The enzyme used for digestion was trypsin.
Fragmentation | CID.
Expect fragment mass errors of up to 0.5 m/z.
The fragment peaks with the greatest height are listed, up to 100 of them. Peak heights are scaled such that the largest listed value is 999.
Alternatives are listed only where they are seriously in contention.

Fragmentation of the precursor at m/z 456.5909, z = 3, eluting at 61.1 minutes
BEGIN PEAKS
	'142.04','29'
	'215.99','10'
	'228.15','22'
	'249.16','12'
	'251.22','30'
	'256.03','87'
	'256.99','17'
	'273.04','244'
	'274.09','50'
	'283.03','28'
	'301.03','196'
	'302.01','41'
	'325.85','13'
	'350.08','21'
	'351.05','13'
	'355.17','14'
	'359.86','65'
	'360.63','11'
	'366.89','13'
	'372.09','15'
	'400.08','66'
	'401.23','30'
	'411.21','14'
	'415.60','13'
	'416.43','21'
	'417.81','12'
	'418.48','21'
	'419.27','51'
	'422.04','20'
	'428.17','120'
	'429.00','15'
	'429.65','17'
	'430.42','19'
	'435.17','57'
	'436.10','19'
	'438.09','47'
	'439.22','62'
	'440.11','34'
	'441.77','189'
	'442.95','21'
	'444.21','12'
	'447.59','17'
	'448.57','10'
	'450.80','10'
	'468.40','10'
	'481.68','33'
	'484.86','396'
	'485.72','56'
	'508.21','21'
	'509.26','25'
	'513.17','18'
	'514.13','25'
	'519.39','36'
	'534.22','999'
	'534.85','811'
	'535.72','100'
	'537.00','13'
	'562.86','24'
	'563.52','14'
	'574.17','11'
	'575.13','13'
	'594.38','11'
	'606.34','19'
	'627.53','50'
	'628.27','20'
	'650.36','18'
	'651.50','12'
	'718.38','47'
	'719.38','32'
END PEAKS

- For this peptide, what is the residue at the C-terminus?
  R = arginine.

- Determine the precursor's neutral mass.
  Take the m/z, subtract 1.00728, multiply what remains by 3, and you get 1366.751 Da.

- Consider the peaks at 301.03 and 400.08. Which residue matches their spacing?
  The gap comes to 99.05. The residue that fits is valine (V), residue mass 99.07.

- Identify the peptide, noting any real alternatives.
  [Carbamidomethyl]-GWVIHPLGLYR
Probability correct: 0.85
Competing matches: none found

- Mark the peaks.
  508.21 -> y4, 718.38 -> y6, 359.86 -> y6++, 428.17 -> y7++, 484.86 -> y8++, 534.22 -> y9++, 627.53 -> y10++, 301.03 -> b2, 400.08 -> b3, 283.03 -> b2-H2O, 273.04 -> a2